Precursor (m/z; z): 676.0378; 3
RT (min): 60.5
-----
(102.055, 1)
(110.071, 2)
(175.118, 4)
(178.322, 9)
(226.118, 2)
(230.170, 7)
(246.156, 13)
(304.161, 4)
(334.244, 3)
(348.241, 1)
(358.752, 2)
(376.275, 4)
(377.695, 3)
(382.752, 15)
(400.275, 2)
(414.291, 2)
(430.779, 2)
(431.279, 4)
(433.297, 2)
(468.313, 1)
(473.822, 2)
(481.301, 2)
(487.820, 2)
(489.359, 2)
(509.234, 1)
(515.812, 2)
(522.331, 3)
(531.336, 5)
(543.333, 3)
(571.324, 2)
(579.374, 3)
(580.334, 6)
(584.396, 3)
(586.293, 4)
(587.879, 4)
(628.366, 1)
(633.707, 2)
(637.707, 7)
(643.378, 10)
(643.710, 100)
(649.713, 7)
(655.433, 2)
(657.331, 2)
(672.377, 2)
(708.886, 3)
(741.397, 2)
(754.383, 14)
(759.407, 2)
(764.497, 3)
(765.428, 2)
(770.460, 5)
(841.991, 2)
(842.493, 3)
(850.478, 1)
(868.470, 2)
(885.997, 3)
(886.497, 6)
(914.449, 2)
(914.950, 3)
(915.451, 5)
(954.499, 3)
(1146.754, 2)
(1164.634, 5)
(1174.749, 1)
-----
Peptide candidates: {"(tmt)-RVPLS(ph)PLSLPAGPADAR": "very high"}
Molecular formula: C84[13C]4H150N24[15N]O27P | Intensity explained: 34% | Bonds covered: 8 of 16 | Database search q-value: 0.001 | From protein: CREB-regulated transcription coactivator 2 (Crtc2, Q3U182) | Measured neutral mass: 2025.092 Da | Order not shown by the fragments: R1-L4, P6-L7, S8-L9, G12-D15
Identified fragments:
y1	175.118
internal PAG	226.118
whole tag	230.170
y2	246.156
b4(2+)	348.241
y8(2+)	377.695
b5-H3PO4(2+)	382.752
b6-H3PO4(2+)	431.279
b2-NH3	468.313
b7-H3PO4(2+)	487.820
internal PAGPAD	509.234
b8-H3PO4(2+)	531.336
b8-H2O(2+)	571.324
y6	586.293
b9-H3PO4(2+)	587.879
parent-H3PO4(3+)	643.378
y7	657.331
y8	754.383
b5-H3PO4	764.497
b15-H3PO4(2+)	841.991
b15-H3PO4(2+) isotope	842.493
y10	954.499
y12	1164.634
b9-H3PO4	1174.749

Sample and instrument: The material is from Mus musculus. Sample details: strain: C57BL/6J; material: quadriceps muscle; extract: TiO2 phosphopeptide enrichment (acetyl-lysine flow-through); sex: female; mixed groups: young, aged, aged + Corylin, pooled reference. Peptides were produced with trypsin as the protease. The peptides were measured on Orbitrap Fusion Lumos.